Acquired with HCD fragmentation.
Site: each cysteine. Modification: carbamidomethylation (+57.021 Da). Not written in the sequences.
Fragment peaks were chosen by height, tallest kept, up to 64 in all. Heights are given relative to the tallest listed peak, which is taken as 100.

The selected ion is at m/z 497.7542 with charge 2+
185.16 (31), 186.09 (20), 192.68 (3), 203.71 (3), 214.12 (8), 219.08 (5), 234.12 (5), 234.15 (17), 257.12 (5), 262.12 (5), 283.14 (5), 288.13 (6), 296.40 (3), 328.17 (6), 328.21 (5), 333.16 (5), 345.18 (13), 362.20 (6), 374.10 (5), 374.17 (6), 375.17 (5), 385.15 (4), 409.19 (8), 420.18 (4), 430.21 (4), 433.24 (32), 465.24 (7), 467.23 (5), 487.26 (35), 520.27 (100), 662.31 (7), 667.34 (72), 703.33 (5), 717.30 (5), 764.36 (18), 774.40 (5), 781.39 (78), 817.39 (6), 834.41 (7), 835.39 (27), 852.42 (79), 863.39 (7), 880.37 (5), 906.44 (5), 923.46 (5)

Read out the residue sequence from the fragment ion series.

For the precursor at m/z 497.7542 in charge state 2+, the neutral mass is 993.494 Da.

y series, read from the C-terminus, beginning at water plus a proton (19.018):
y2 234.15: +215.13 = a gap that could be K + S
y3 362.20: +128.05 = Q
y4 433.24: +71.04 = A
y5 520.27: +87.03 = S
y6 667.34: +147.07 = F
y7 781.39: +114.05 = N
y8 852.42: +71.03 = A
y9 923.46: +71.04 = A
Step from the last y ion to MH+: 71.04 = A

b ladder, read from the N-terminal end, beginning with a proton (1.007):
b(n) 214.12: +213.11 = a gap that could be G + R, or N + V
b(n) 328.17: +114.05 = N

So far the sequence reads AAANFSAQ[215.13 Da], with masses in place of the unread parts.

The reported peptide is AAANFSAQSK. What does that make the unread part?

- SK: calculated 215.127, observed 215.13
The whole peptide comes to 993.488 Da, against 993.494 measured.

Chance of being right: 0.99
Ions assigned:
- 186.09: int. AN
- 214.12: b3+
- 234.12: int. NF-CO
- 234.15: y2+
- 257.12: int. AAN
- 262.12: int. NF
- 328.17: b4+
- 333.16: int. ANF
- 345.18: y3-NH3+
- 362.20: y3+
- 374.17: int. SAQS
- 433.24: y4+
- 520.27: y5+
- 667.34: y6+
- 764.36: y7-NH3+
- 781.39: y7+
- 834.41: y8-H2O+
- 835.39: y8-NH3+
- 852.42: y8+
- 906.44: y9-NH3+
- 923.46: y9+